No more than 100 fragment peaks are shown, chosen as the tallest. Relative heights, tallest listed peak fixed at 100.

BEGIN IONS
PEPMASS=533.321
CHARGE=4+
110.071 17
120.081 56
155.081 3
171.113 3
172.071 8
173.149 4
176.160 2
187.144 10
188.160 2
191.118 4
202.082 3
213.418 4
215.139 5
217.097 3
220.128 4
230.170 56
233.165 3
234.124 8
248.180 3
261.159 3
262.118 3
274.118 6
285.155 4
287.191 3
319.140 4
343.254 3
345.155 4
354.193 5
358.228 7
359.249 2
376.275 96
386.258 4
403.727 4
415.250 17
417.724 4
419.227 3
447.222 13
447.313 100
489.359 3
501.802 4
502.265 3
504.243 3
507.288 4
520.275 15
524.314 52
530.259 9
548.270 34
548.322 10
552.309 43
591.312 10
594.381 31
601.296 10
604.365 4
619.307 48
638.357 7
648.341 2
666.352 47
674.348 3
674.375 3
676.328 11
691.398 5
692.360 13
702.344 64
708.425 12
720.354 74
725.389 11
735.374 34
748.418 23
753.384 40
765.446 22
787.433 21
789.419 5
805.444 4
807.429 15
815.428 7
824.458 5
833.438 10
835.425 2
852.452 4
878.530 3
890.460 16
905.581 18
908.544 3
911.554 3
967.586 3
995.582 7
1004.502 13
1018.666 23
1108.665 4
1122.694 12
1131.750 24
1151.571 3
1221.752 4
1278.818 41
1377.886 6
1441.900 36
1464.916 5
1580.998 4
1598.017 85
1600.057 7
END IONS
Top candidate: (tmt)-QGHNSVFLIK(tmt)GDK(tmt)
Estimated confidence: firm, 99%
PTMs: a TMT 6/10/11-plex tag on the N-terminus, a TMT 6/10/11-plex tag on K10 and a TMT 6/10/11-plex tag on K13; Matched intensity: 41%; Cleavages seen: 11 of 12; Protein's organism: Homo sapiens; Residues whose order the peaks leave open: G11-D12
Fragment matches:
  110.071 imm(H)
  120.081 imm(F)
  230.170 tag ion
  358.228 b1
  359.249 y1-NH3
  376.275 y1
  415.250 b2
  417.724 b6-H2O^2
  524.314 a3
  548.322 y3
  552.309 b3
  638.357 a4
  648.341 b4-H2O
  666.352 b4
  725.389 a5
  735.374 b5-H2O
  753.384 b5
  824.458 a6
  835.425 b6-NH3
  852.452 b6
  905.581 y4
  1018.666 y5
  1131.750 y6
  1278.818 y7
  1377.886 y8
  1464.916 y9

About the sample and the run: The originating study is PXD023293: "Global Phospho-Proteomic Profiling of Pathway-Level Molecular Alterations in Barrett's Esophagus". Sample organism: Homo sapiens. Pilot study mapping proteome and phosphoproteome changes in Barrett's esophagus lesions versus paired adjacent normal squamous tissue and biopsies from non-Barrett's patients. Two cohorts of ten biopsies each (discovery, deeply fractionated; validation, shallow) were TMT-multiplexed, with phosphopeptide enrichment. The sample: material: esophageal biopsy; multiplexed: Barrett's esophagus, paired adjacent normal and non-Barrett's control biopsies. Proteolysis was carried out with trypsin. Instrument used: Q Exactive HF-X. Processing: isotope clusters collapsed and converted to charge 1; other peaks left as measured.